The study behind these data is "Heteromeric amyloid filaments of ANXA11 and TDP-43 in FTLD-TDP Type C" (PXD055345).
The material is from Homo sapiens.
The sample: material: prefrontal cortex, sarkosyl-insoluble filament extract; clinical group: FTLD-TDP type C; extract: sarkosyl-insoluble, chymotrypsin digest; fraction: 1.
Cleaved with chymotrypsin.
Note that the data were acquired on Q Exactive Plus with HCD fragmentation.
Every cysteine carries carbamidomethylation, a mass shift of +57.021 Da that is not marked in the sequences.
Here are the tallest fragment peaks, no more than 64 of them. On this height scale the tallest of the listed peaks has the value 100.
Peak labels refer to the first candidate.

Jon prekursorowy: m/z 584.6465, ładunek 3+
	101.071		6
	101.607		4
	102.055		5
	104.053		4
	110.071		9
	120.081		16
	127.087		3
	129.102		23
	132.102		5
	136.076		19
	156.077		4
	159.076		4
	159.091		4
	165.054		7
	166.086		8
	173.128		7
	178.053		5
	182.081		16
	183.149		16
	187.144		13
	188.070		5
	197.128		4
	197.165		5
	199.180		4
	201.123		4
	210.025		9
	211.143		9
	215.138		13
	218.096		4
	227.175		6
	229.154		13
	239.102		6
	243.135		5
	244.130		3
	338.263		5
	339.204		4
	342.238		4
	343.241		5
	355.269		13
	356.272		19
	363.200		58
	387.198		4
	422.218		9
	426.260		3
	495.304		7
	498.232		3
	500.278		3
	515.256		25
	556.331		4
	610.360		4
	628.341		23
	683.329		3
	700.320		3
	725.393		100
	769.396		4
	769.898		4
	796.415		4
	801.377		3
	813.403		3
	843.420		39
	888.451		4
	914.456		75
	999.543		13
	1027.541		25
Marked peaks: {"101.071": "imm(Q)", "102.055": "imm(E)", "183.149": "internal LP-CO", "187.144": "a2", "197.128": "b2-H2O", "199.180": "internal LI-CO", "211.143": "internal LP", "215.138": "b2", "227.175": "internal LI", "339.204": "internal PLQ", "363.200": "y6++", "387.198": "y3", "422.218": "b7++", "495.304": "internal PLQR", "498.232": "y4-NH3", "515.256": "y4", "628.341": "y5", "725.393": "y6", "769.396": "y13++", "769.898": "y13++ iso1", "843.420": "b7", "914.456": "b8", "999.543": "a9", "1027.541": "b9"}
Best hit: TLIRDEDALPLQRPD - 0.99
Monoisotopic mass: 1750.9214 Da
Mass error: -2.1 ppm
Intensity explained: 63%
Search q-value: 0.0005
Observed mass: 1750.918 Da
Peptide ends: one end was not made by the enzyme
Order not shown by the fragments: T1-L2, I3-D7, R13-D15